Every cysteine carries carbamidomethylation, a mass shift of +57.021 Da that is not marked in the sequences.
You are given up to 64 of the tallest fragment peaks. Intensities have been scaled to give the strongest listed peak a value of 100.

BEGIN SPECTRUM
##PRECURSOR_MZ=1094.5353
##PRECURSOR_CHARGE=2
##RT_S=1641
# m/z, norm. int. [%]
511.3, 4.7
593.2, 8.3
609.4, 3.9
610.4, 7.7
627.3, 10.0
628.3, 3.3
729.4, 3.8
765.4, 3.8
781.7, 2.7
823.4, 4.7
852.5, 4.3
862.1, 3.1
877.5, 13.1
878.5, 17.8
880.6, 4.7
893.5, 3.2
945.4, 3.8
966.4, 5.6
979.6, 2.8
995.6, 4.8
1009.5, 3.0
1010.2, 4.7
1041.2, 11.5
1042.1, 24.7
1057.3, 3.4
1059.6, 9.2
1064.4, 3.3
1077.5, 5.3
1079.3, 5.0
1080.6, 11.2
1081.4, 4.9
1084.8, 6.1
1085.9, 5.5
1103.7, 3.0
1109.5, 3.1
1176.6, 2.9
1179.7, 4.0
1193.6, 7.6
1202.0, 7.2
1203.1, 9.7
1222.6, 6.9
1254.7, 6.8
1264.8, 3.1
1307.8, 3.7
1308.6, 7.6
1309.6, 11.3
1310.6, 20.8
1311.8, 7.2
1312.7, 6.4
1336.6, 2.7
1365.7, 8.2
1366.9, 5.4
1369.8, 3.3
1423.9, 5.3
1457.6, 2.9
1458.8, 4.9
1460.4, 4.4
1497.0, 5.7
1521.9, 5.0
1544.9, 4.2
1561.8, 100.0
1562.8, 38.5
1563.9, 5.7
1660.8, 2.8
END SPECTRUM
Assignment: AVENNVPVTAINNSWGGSSSGK - very high, 99%
Modified residues: none
Theoretical neutral mass: 2187.0556 Da
Intensity explained: 50%
Bonds covered: 10 of 21
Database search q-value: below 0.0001
Organism: Eubacterium limosum
Measured neutral mass: 2187.056 Da
Ions assigned: 511.3 b5-NH3 | 609.4 b6-H2O | 610.4 b6-NH3 | 627.3 b6 | 628.3 b6 13C | 765.4 y8 | 823.4 b8 | 852.5 y9 | 966.4 y10 | 995.6 b10 | 1009.5 y20++ | 1080.6 y11 | 1081.4 y11 13C | 1176.6 y12-NH3 | 1193.6 y12 | 1222.6 b12 | 1264.8 y13 | 1336.6 b13 | 1365.7 y14 | 1366.9 y14 13C | 1423.9 b14 | 1544.9 y16-NH3 | 1561.8 y16 | 1562.8 y16 13C | 1660.8 y17

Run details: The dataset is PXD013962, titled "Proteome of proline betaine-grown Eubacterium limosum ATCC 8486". In terms of species, the sample is from Eubacterium limosum. Sample details: strain: ATCC 8486; material: cells; medium: defined medium with 50 mM proline betaine; treatment: growth substrate proline betaine. Peptides were generated by digestion with trypsin. Acquisition was done on Orbitrap Fusion. Fragment tolerance: 0.5 m/z.